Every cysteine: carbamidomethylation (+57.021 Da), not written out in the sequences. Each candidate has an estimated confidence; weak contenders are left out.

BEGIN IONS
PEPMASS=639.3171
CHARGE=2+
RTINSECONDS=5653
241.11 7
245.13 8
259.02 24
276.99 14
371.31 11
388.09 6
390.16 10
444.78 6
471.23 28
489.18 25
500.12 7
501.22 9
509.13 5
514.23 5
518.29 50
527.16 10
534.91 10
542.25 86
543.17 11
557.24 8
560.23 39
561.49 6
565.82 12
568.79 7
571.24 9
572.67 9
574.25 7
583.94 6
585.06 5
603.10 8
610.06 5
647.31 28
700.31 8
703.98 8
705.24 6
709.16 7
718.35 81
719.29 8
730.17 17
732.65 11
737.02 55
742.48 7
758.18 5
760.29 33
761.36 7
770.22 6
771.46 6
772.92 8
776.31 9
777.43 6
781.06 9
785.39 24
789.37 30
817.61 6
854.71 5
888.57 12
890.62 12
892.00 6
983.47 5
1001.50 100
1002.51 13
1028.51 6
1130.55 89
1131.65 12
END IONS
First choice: [-17.0265]-QLYTAAEKIEE
Posterior probability: 50%
Also possible: [-17.0265]-QIYTAAEKIEE - 50%
Peak identities, taking the likeliest candidate: 1001.50 is b9 | 1130.55 is b10 | 542.25 is b5-H2O | 718.35 is y6 | 518.29 is y4 | 560.23 is b5 | 760.29 is b7 | 789.37 is y7 | 647.31 is y5 | 471.23 is b4-H2O | 489.18 is b4 | 259.02 is y2-H2O | 276.99 is y2 | 1002.51 is b9 isotope | 565.82 is b10^2 | 1131.65 is b10 isotope | 888.57 is b8 | 543.17 is b5-H2O isotope | 390.16 is y3 | 527.16 is y9^2 | 501.22 is y4-NH3 or b9^2 | 700.31 is y6-H2O | 719.29 is y6 isotope | 761.36 is b7 isotope | 388.09 is b3 | 583.94 is y10^2 | 983.47 is b9-H2O

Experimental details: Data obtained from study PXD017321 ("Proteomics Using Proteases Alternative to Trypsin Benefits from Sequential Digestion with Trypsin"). The origin of the sample is Schizosaccharomyces pombe OY26. Conditions of this sample: strain: oy26; material: whole cell lysate; extract: in-gel digest with GluC. Digestion of the proteins employed Glu-C. Instrument: LTQ Orbitrap Elite (fragmentation by CID). Fragments were measured at unit resolution, so match them within 0.5 m/z.